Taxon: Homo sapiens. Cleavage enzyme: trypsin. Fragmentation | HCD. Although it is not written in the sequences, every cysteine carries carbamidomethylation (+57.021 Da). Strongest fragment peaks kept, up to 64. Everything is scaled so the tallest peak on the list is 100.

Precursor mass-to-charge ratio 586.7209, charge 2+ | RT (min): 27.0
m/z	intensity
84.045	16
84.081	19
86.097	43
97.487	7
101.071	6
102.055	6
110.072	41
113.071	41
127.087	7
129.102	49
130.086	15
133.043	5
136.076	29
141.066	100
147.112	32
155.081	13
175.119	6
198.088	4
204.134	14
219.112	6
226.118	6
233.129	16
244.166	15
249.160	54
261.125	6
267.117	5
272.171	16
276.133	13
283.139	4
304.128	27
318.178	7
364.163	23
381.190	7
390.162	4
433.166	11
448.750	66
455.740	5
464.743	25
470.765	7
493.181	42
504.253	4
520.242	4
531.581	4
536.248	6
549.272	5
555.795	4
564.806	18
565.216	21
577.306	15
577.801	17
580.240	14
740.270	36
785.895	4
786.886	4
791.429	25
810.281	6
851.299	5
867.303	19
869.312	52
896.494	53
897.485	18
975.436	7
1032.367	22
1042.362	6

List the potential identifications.
(carb)-PYECSECGK, confident, 99%

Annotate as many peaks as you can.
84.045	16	Imm-E-H2O
84.081	19	Imm-K-NH3
86.097	43	?
97.487	7	?
101.071	6	?
102.055	6	Imm-E
110.072	41	?
113.071	41	a1
127.087	7	?
129.102	49	y1-H2O
130.086	15	y1-NH3
133.043	5	Imm-C(cam)
136.076	29	Imm-Y
141.066	100	b1
147.112	32	y1
155.081	13	?
175.119	6	?
198.088	4	?
204.134	14	y2
219.112	6	?
226.118	6	?
233.129	16	?
244.166	15	?
249.160	54	?
261.125	6	?
267.117	5	?
272.171	16	?
276.133	13	a2
283.139	4	?
304.128	27	b2
318.178	7	?
364.163	23	y3
381.190	7	?
390.162	4	?
433.166	11	b3
448.750	66	?
455.740	5	?
464.743	25	?
470.765	7	?
493.181	42	?
504.253	4	?
520.242	4	?
531.581	4	?
536.248	6	?
549.272	5	?
555.795	4	?
564.806	18	?
565.216	21	?
577.306	15	?
577.801	17	?
580.240	14	y5
740.270	36	y6
785.895	4	?
786.886	4	?
791.429	25	?
810.281	6	?
851.299	5	y7-H2O
867.303	19	?
869.312	52	y7
896.494	53	?
897.485	18	?
975.436	7	?
1032.367	22	y8
1042.362	6	?

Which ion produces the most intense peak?
That's b1 at m/z 141.066, in other words the first residue (P), charge 1+.

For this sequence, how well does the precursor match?
The calculated m/z equals 586.7210; accordingly, the error equals -0.1 ppm.